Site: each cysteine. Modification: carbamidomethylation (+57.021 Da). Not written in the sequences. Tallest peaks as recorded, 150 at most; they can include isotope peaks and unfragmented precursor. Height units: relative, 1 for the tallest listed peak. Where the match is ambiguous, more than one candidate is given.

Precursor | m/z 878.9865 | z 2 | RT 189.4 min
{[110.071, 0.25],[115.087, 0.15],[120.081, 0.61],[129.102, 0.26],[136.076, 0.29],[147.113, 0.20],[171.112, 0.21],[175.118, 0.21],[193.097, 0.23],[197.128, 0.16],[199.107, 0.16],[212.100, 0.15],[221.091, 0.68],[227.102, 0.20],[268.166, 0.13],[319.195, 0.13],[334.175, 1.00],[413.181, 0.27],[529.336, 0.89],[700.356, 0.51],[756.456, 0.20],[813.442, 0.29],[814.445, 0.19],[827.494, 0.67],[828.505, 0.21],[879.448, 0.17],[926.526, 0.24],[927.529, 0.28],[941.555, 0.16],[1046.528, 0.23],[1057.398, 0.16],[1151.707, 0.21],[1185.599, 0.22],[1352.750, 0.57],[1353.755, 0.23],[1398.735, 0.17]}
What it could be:
1) GYLAPEWLANLPITAK - 0.99
Mods: none
Elemental formula: C84H129N19O22
Calculated monoisotopic mass: 1755.9560 Da
Precursor mass error: +1.4 ppm
Share of listed intensity explained: 57%
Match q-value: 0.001
Measured neutral mass: 1755.958 Da
Residues the ladder does not order: G1-Y2, P5-L8, N10-L11, P12-I13, T14-A15
Explained peaks: y1 +K at 147.11; y3 +TA at 319.20; y5 +PI at 529.34; y7 +NL at 756.46; y8 +A at 827.49; y12 at 1352.75; b2 +GY at 221.09; b3 +L at 334.18; y1-H2O at 129.10; a2 at 193.10; int. PE-CO at 199.11; int. PE at 227.10; int. PEW at 413.18; imm(Y) at 136.08; y8 M+1 at 828.51; y12 M+1 at 1353.76

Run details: Protease: trypsin. MS used: Q Exactive.